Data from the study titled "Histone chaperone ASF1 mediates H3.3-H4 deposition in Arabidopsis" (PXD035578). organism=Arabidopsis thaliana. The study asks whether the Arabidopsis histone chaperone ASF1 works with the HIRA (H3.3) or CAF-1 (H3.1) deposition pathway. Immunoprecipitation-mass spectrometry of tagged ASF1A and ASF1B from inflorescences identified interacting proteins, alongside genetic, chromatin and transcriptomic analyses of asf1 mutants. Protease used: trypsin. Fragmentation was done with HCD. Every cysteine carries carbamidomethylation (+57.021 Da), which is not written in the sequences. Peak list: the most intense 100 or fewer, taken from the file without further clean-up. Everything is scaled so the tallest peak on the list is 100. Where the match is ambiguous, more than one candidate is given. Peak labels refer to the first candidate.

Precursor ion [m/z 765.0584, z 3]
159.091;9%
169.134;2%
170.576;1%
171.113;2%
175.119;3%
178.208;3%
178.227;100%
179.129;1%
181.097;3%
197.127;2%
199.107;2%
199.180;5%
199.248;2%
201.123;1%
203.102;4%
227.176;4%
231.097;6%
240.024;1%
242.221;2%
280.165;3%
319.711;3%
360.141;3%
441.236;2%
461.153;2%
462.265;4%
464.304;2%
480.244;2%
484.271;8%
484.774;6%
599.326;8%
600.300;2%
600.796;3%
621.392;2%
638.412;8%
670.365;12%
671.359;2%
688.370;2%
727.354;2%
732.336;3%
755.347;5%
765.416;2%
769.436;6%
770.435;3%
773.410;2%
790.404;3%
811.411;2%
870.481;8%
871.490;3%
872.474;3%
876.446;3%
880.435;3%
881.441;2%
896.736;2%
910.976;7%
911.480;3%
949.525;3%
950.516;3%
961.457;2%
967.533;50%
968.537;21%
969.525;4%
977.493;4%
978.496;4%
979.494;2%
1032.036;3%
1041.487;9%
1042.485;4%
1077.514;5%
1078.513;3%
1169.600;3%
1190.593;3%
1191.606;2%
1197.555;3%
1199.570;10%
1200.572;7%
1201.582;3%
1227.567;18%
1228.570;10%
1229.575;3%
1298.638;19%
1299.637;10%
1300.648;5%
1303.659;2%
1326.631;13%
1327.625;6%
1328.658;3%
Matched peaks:
m/z 159.091: immonium W
m/z 169.134: int(VP-CO)
m/z 171.113: int(VA)
m/z 175.119: y1
m/z 181.097: int(PT-H2O)
m/z 197.127: int(VP)
m/z 199.107: int(PT)
m/z 201.123: int(TV)
m/z 203.102: a2
m/z 231.097: b2
m/z 360.141: b3
m/z 462.265: y4
m/z 484.271: y9^2
m/z 484.774: y9^2+i
m/z 599.326: y5
m/z 670.365: y6
m/z 755.347: int(PREEGW)
m/z 769.436: y7
m/z 770.435: y7+i
m/z 870.481: y8
m/z 871.490: y8+i
m/z 910.976: y16^2
m/z 911.480: y16^2+i
m/z 949.525: y9-H2O
m/z 950.516: y9-NH3
m/z 967.533: y9
m/z 968.537: y9+i
m/z 1032.036: y18^2
m/z 1041.487: b9
m/z 1042.485: b9+i
m/z 1199.570: a10
m/z 1200.572: a10+i
m/z 1201.582: a10+2i
m/z 1227.567: b10
m/z 1228.570: b10+i
m/z 1229.575: b10+2i
m/z 1298.638: a11
m/z 1299.637: a11+i
m/z 1300.648: a11+2i
m/z 1326.631: b11
m/z 1327.625: b11+i
Interpretation: TEEIPREEGWVPTVAHLSSR
Estimated probability: 0.99
Runners-up: -
Precursor error: +1.5 ppm
Explained intensity: 59%
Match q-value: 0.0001
Observed mass: 2292.153 Da